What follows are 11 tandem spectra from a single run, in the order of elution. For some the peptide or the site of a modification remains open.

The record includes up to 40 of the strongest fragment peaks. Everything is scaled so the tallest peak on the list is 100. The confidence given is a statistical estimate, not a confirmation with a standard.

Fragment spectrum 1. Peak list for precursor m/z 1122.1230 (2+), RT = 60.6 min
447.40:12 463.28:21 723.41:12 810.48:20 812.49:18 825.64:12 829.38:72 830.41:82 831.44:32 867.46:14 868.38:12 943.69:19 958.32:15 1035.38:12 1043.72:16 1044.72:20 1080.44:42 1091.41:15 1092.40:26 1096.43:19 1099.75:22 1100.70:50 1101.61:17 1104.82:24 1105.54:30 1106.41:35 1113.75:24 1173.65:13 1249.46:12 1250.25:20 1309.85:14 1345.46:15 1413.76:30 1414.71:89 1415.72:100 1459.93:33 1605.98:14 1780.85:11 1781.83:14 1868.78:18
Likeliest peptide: (tmt)-QREADIQNFTSFISK(tmt) as its M+1 isotope (80%) or another sequence or form (20%)
Peak identities: y2 463.28; y4 723.41; y5 810.48; b5-17 812.49; b5 829.38; y10 1413.76; b10-18 1414.71; b10-17 1415.72

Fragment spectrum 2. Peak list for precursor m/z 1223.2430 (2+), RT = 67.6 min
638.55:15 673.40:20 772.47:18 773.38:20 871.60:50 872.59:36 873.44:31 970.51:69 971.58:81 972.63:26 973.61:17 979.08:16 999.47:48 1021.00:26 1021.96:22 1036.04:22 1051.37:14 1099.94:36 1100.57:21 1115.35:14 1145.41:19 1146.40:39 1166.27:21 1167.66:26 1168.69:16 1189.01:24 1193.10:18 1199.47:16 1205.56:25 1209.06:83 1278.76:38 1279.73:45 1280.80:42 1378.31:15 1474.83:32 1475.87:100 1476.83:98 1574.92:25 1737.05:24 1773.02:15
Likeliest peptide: (tmt)-LQSDVVVPVPQSHQVLIK(tmt) as its M+1 isotope (85%) or another sequence or form (15%)
Mods: a TMT 6/10/11-plex tag on the N-terminus and a TMT 6/10/11-plex tag on K18
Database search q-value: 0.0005
Species: Mus musculus
Peak identities: b4 673.40; b5 772.47; b6 871.60; b6 M+1 872.59; b7 970.51; y9 1278.76; y11 1474.83

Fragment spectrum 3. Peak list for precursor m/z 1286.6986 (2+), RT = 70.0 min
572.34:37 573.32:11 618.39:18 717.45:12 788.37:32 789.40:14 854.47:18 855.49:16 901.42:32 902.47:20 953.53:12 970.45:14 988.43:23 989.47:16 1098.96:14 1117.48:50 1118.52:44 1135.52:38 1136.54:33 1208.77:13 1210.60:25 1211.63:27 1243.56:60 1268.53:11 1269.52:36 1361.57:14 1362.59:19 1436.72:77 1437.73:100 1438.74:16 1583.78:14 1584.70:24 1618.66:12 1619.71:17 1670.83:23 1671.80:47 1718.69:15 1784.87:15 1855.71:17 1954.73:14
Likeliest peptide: (tmt)-VQDSEISFPEGAEVHVLEK(tmt) as its M+1 isotope (98%)
Mods: a TMT 6/10/11-plex tag on the N-terminus and a TMT 6/10/11-plex tag on K19
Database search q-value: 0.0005
Species: Mus musculus
Peak identities: b3 572.34; b3 M+1 573.32; y3 618.39; y4 717.45; b5 788.37; b5 M+1 789.40; y5 854.47; b6 901.42; b6 M+1 902.47; y6 953.53; b7-18 970.45; b7 988.43; b7 M+1 989.47; b8-18 1117.48; b8-18 M+1 1118.52; b8 1135.52; b8 M+1 1136.54; y9 1210.60; b10 1361.57; y11 1436.72; y12 1583.78; b13 1618.66; y13 1670.83

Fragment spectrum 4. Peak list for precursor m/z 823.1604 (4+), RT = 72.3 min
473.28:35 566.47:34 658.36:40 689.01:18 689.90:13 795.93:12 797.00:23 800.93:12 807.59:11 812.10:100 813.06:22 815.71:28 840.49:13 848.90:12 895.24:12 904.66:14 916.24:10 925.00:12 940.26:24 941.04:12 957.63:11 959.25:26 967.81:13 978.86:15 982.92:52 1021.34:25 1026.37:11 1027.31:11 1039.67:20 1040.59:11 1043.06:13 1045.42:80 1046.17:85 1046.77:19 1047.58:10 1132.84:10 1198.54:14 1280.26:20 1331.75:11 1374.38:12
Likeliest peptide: (tmt)-DAGASTYMYEFEYRPSFVS(fo)AMRPK(tmt) (20%) or (tmt)-DAGASTYMYEFEYRPS(fo)FVSAMRPK(tmt) (15%) or another sequence or form (65%)
Peak identities for the first candidate: y2 473.28; y14^3 658.36; y10^2 689.01; y12^2 848.90; b7 895.24; y20^3 916.24; b14^2 957.63; y23^3 982.92; b8 1026.37; y7 1045.42; y16^2 1132.84; y17^2 1198.54

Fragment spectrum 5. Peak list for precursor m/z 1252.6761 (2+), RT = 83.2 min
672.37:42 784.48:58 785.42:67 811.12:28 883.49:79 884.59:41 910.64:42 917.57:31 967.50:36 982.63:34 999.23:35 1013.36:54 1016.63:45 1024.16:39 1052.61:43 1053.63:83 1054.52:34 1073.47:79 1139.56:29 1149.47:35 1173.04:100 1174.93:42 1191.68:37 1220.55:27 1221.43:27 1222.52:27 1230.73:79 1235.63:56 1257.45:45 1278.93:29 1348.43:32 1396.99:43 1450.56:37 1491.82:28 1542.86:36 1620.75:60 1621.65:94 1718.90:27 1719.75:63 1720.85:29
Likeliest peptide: (tmt)-EGQQLC(nem)QDGHAVVVNILIGR as its M+1 isotope (80%) or (tmt)-EGQQLC(nem)Q(deam)DGHAVVVNILIGR (5%)
Species: Mus musculus
Peak identities for the first candidate: b4 672.37; y7 784.48; b5 785.42; b12^2 811.12; y8 883.49; y8 M+1 884.59; y9 982.63; b6 1013.36; y10 1053.63; y10 M+1 1054.52; b10 1450.56; b12 1620.75; y15 1718.90; b13 1719.75; b13 M+1 1720.85

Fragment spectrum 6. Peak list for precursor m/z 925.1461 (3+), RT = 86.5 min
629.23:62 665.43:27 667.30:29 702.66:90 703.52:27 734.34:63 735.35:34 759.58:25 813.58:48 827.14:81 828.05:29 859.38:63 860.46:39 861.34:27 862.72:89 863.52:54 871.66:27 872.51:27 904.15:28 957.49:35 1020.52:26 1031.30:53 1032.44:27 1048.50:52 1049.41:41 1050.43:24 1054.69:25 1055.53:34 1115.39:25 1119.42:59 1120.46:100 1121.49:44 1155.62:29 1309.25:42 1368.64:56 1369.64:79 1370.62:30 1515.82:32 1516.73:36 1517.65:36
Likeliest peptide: (tmt)-VVNSETPVVVDFHAQWCGPCK(tmt) (45%) or another sequence or form (55%)
Peak identities: b4 629.23; b13^2 827.14; b6 859.38; b6 M+1 860.46; b14^2 862.72; y7 1050.43; b8 1055.53; y8 1121.49; b11 1368.64; b12 1515.82; b12 M+1 1516.73

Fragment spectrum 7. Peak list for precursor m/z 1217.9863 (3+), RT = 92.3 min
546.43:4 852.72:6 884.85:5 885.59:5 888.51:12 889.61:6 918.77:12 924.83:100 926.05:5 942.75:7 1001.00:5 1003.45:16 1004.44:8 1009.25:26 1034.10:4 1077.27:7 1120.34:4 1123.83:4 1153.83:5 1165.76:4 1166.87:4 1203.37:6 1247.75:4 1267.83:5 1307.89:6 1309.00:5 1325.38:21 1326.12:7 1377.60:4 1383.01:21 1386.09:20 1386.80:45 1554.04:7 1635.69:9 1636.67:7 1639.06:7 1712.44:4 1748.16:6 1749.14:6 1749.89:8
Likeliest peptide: FFEEVNDPAK(tmt)NDALEK(tmt)VEDDTLQGLK(tmt) (90%)
Mods: a TMT 6/10/11-plex tag on K10, a TMT 6/10/11-plex tag on K16 and a TMT 6/10/11-plex tag on K26
Mass error: +2.3 ppm
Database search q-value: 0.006
Species: Mus musculus
Peak identities: y3 546.43; y11^2 852.72; y6 888.51; y6 M+1 889.61; y19^3 924.83; y7 1003.45; y7 M+1 1004.44; y14^2 1009.25; y22^3 1034.10; y16^2 1123.83; b16^2 1153.83; b17^2 1203.37; y9 1247.75; b18^2 1267.83; b19^2 1325.38; b20^2 1383.01; y19^2 1386.09; b23^2 1554.04; b12 1635.69; b12 M+1 1636.67; b25^2 1639.06

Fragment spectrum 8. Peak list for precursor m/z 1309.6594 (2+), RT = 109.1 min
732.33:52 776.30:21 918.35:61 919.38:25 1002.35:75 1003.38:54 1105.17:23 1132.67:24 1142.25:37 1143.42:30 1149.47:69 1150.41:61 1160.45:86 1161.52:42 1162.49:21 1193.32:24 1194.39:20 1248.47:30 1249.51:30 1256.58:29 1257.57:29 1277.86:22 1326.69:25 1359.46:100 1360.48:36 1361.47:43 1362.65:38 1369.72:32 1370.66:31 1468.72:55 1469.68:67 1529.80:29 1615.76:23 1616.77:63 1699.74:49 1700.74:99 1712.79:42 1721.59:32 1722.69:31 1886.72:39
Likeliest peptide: (tmt)-ATSGGEWPQILVFPEGTC(nem)TNR as its M+1 isotope (90%)
Mods: a TMT 6/10/11-plex tag on the N-terminus and N-ethylmaleimide on C18
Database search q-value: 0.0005
Species: Mus musculus
Peak identities: b6 732.33; y6 776.30; b7 918.35; b7 M+1 919.38; y8 1002.35; y8 M+1 1003.38; y9 1149.47; y9 M+1 1150.41; y10 1248.47; b10 1256.58; y11 1361.47; y11 M+1 1362.65; b11 1369.72; b11 M+1 1370.66; b12 1468.72; b13 1615.76; y14 1699.74; b14 1712.79

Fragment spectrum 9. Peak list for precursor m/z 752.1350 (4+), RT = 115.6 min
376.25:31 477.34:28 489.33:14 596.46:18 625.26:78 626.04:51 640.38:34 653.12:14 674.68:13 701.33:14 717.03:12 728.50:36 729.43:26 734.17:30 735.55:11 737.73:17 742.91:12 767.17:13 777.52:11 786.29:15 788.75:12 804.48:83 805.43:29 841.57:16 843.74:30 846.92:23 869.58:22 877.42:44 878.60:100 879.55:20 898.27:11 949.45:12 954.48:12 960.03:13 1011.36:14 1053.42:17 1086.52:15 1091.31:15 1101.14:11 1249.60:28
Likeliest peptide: (tmt)-FINSLPGQYPSVPSC(nem)AMSMYTK(tmt) as its M+1 isotope (90%)
Mods: a TMT 6/10/11-plex tag on the N-terminus, N-ethylmaleimide on C15 and a TMT 6/10/11-plex tag on K22
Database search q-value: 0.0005
Species: Mus musculus
Peak identities: y1 376.25; y2 477.34; y3 640.38; b12^2 767.17; y11-18^2 777.52; y11^2 786.29; b5 804.48; b5 M+1 805.43; y13-18^2 869.58; y13^2 878.60; y14^2 960.03; b8 1086.52; y17^2 1101.14

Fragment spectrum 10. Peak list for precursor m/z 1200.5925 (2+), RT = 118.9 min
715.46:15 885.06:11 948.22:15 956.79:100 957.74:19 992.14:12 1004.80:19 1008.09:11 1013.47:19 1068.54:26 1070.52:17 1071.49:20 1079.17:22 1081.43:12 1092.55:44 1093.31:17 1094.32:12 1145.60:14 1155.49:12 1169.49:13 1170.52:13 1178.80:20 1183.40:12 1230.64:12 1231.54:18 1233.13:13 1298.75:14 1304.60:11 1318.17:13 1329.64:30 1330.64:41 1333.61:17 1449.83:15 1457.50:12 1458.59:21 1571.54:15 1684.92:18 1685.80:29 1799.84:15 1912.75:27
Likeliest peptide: (tmt)-VSN(deam)TYGTDYVQNLNLLQC(nem) (65%) or another sequence or form (35%)
Peak identities: y5 715.46; b8 1068.54; y8 1070.52; y9 1169.49; b9 1231.54; b10 1330.64; b11 1458.59; b13 1685.80; b14 1799.84

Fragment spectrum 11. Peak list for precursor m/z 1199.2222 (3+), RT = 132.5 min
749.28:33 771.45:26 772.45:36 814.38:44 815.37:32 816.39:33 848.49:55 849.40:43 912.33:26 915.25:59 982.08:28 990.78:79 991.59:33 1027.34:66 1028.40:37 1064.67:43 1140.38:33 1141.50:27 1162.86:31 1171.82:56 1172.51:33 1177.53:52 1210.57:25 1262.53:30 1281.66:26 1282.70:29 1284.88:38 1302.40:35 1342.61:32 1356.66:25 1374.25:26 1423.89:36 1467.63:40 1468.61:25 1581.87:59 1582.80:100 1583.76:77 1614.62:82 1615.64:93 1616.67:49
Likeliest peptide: (tmt)-NVEFEPTYEEFPALENDSLLDYSC(nem)MQR as its M+2 isotope (40%) or (tmt)-NVEFEPTYEEFPALEN(deam)DSLLDYSC(nem)MQR as its M+1 isotope (25%) or (tmt)-N(deam)VEFEPTYEEFPALENDSLLDYSC(nem)MQR as its M+1 isotope (20%)
Species: Mus musculus
Peak identities for the first candidate: y5 749.28; b5 848.49; y6 912.33; y16^2 990.78; y7 1027.34; y7 M+1 1028.40; y8 1140.38; y8 M+1 1141.50; b10 1467.63; b10 M+1 1468.61; b11 1614.62; b11 M+1 1615.64

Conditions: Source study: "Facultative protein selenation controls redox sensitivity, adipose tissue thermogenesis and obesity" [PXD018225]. The sample derives from Mus musculus. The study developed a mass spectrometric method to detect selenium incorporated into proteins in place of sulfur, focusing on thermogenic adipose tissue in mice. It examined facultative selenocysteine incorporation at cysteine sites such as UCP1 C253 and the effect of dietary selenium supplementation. For digestion, trypsin was used. Note that the data were acquired on LTQ Orbitrap Velos with CID fragmentation. MS2 resolution: low (0.5 m/z tolerance).